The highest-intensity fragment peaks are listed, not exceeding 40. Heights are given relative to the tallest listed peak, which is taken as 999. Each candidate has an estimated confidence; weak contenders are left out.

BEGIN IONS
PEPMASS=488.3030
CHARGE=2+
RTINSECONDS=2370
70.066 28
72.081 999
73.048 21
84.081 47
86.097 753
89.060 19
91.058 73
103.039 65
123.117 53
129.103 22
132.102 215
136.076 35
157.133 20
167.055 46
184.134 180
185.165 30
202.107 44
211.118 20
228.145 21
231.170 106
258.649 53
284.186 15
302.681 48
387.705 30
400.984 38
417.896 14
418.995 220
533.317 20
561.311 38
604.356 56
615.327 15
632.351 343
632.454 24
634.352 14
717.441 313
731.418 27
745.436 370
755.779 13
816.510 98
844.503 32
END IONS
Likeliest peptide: ARYGIALVL
Match confidence: almost certain, 98%
Runners-up: none found
Mods: none; Formula: C46H78N12O11; Calculated monoisotopic mass: 974.5913 Da; Error: +0.1 ppm; Bonds covered: 5 of 8; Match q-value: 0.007; Source protein: Sodium-dependent phosphate transport protein 4 (SLC17A3, O00476)
Marked peaks: immonium V 72.08, immonium L/I 86.10, b7+ 745.44, b6+ 632.35, a7+ 717.44, y1+ 132.10, y2+ 231.17, a8+ 816.51, a6+ 604.36, b5+ 561.31, immonium Y 136.08, b8+ 844.50, b2+ 228.15, b2-NH3+ 211.12, a5+ 533.32, b6-NH3+ 615.33

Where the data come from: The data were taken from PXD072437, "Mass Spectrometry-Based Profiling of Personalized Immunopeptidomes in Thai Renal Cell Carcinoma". Taxonomy: Homo sapiens. The peptides were analyzed without enzymatic digestion. Mass spectrometer: Q Exactive HF.